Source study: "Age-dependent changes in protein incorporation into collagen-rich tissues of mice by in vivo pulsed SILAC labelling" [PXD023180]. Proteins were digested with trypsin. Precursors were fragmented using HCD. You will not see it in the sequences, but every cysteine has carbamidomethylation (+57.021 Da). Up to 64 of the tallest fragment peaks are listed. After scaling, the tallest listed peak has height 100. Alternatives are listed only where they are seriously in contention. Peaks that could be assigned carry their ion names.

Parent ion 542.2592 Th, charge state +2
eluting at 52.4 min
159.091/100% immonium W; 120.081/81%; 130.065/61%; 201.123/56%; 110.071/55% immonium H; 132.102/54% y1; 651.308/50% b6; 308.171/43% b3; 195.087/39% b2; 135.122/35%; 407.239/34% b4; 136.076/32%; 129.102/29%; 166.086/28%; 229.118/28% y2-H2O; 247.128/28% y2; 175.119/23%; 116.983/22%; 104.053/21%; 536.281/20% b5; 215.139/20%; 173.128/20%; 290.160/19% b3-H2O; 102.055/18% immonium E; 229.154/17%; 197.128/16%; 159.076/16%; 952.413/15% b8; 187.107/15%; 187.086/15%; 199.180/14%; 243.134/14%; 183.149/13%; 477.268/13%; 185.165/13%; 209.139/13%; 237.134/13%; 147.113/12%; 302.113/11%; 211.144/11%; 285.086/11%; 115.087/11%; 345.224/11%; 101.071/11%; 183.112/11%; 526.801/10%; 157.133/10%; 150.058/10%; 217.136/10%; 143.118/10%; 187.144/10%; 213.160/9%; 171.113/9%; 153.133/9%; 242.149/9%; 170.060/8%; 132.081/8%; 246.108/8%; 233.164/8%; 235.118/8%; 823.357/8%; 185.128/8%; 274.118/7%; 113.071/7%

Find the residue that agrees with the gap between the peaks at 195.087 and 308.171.
Peak-to-peak difference 113.084; matches leucine or isoleucine (L/I), residue mass 113.084.

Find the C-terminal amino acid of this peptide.
L/I = leucine or isoleucine.

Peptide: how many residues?
Length: 9 residues.

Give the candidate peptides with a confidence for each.
HGIVEDWDL
Probability correct: 99%

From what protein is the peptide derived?
Actin-related protein 3 (Actr3, Q99JY9), residues 80 to 88 (shared; other genes: 1).

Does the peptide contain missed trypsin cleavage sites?
Zero.